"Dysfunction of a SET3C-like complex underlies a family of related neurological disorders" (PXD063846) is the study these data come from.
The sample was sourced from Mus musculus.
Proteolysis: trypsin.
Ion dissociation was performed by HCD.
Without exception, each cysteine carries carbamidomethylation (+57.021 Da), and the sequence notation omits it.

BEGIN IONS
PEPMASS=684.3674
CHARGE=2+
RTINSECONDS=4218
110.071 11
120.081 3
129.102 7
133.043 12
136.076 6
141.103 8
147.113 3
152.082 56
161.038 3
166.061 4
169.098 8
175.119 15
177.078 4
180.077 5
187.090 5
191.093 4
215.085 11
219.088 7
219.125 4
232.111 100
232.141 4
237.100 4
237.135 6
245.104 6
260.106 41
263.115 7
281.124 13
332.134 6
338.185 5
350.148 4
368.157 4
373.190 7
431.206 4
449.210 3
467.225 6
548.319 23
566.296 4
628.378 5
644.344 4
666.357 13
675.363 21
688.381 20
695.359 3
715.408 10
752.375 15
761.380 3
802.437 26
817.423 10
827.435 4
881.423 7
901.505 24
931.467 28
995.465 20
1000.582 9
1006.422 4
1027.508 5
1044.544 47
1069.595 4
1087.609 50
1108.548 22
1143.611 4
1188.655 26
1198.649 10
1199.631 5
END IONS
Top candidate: (+42.01)-HTSVVSSGPSVLR
Conf.: 0.70
Assignments: 152.08 [a1], 1087.61 [y11], 1188.66 [y12], 802.44 [y8], 901.51 [y9], 675.36 [parent-H2O²⁺], 175.12 [y1], 281.12 [b2], 110.07 [imm. H], 715.41 [y7], 1000.58 [y10], 263.12 [b2-H2O], 467.23 [b4], 180.08 [b1], 628.38 [y6], 350.15 [b3-H2O], 566.30 [b5], 1069.60 [y11-H2O], 368.16 [b3], 449.21 [b4-H2O]